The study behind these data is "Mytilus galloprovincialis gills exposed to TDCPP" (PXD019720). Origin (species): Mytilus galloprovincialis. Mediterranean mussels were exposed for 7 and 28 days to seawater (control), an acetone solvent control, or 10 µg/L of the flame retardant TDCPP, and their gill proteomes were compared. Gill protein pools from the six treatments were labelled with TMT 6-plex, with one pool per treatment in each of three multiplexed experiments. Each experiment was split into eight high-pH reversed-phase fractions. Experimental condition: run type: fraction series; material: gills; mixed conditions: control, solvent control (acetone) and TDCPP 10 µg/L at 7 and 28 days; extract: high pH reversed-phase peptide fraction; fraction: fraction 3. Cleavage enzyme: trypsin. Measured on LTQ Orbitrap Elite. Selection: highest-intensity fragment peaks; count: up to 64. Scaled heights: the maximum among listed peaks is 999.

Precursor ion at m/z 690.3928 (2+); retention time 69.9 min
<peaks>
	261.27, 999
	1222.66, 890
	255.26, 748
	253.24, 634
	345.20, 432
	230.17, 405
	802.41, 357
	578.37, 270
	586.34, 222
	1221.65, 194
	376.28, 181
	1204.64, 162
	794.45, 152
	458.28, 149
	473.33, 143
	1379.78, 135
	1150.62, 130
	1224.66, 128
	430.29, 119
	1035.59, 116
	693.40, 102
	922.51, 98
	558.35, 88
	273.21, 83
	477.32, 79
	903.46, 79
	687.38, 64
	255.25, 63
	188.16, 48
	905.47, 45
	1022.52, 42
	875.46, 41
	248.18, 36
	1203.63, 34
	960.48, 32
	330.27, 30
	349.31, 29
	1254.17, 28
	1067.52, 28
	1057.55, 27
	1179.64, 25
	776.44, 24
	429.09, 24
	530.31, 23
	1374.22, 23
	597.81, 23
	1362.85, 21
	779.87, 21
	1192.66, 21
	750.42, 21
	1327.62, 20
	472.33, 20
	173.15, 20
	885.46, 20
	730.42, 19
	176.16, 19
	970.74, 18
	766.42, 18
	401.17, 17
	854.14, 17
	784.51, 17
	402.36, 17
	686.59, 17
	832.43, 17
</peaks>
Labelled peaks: 230.17 -> tag ion, 345.20 -> b1, 376.28 -> y1, 430.29 -> a2, 458.28 -> b2, 477.32 -> y2, 558.35 -> a3, 578.37 -> y3, 586.34 -> b3, 687.38 -> b4, 693.40 -> y4, 776.44 -> y5-H2O, 794.45 -> y5, 802.41 -> b5, 875.46 -> a6, 903.46 -> b6, 905.47 -> y6-NH3, 922.51 -> y6, 1035.59 -> y7, 1379.78 -> p
Best match: [+229.1629]-DLQTDTTK[+229.1629], probability 99%
Modifications: a TMT 6/10/11-plex tag on the N-terminus and a TMT 6/10/11-plex tag on K8
Chemical formula: C53[13C]8H104N12[15N]2O21
Theoretical neutral mass: 1378.7710 Da
Mass error: +0.1 ppm
Backbone bonds with an ion: 7 of 7
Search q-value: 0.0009
Neutral mass: 1378.771 Da
Order taken from the database: none